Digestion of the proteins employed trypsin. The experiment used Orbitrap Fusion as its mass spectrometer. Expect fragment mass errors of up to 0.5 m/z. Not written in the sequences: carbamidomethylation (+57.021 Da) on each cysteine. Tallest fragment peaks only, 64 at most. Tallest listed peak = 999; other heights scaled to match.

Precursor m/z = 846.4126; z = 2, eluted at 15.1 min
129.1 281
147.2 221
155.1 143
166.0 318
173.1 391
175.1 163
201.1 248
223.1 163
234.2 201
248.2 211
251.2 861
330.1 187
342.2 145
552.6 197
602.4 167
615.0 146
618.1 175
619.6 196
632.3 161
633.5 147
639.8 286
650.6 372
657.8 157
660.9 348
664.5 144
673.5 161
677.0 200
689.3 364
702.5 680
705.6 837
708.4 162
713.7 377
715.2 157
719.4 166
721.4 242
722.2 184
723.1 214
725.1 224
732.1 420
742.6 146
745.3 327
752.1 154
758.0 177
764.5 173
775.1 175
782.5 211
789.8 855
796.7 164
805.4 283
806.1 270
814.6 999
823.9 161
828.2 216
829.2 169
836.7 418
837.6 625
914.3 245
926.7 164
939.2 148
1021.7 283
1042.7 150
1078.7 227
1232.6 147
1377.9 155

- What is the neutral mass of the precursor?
  With 1.00728 as the proton mass, (m/z − 1.00728) × 2 = 1690.811 Da.

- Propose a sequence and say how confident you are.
  IHTM[Oxidation]DNQADRFVTK - 99%

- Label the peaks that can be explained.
  y(1)-H2O 129.1
y(1) 147.2
a(2) 223.1
y(2) 248.2
b(2) 251.2
y(5) 650.6
b(11) 2+ 673.5
y(12) 2+ 721.4
b(12) 2+ 723.1
y(13) 2+ 789.8
y(7) 836.7
prec-H2O 2+ 837.6
y(9) 1078.7

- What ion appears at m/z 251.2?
  The peak at m/z 251.2 is b(2): the first 2 residues (IH), charge 1+.